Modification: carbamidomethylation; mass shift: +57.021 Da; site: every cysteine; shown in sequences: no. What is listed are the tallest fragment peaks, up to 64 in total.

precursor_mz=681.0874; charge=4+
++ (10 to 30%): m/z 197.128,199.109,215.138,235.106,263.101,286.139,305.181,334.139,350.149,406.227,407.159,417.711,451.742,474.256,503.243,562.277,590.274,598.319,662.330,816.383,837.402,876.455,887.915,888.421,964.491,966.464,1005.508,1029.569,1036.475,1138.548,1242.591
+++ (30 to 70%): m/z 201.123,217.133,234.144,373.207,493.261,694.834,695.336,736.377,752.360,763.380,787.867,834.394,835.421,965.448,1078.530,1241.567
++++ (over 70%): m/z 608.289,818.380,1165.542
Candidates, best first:
1) IATM[+15.9949]KGDTITVADFYNEVKN[+0.9840]STASK (near certain)
Mods: oxidation on M4 and deamidation on N20
Elemental formula: C117H189N29O43S
Monoisotopic mass: 2720.3215 Da
From protein: Foldase protein PrsA (prsA, Q8CVC6)
Position in protein: 31-55
Protein's organism: Streptococcus mutans
Stretches of unproven order: I1-T8, F14-Y15, E17-V18, S24-K25
Fragment ions:
197.128: TI-18 internal
201.123: TV internal
215.138: TI internal
234.144: y2
235.106: DF-28 internal
263.101: DF internal
286.139: VAD internal
305.181: y3
334.139: ADF internal
406.227: y4
417.711: b8^2
474.256: b9^2
493.261: y5
590.274: y6-18
608.289: y6
694.834: y12^2
695.336: y12^2 13C
736.377: y7
752.360: y13^2
787.867: y14^2
816.383: b8-18
834.394: b8
837.402: y15^2
887.915: y16^2
888.421: y16^2 13C
964.491: y9
1078.530: y10

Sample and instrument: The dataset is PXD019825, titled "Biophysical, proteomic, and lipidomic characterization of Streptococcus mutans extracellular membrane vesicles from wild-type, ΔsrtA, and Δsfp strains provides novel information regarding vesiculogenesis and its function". The material is from Streptococcus mutans serotype C. Sample details: material: cytoplasmic membrane; medium: Terleckyj defined medium; genotype: sfp deletion. Digestion enzyme: trypsin. Note that the instrument was Q Exactive HF.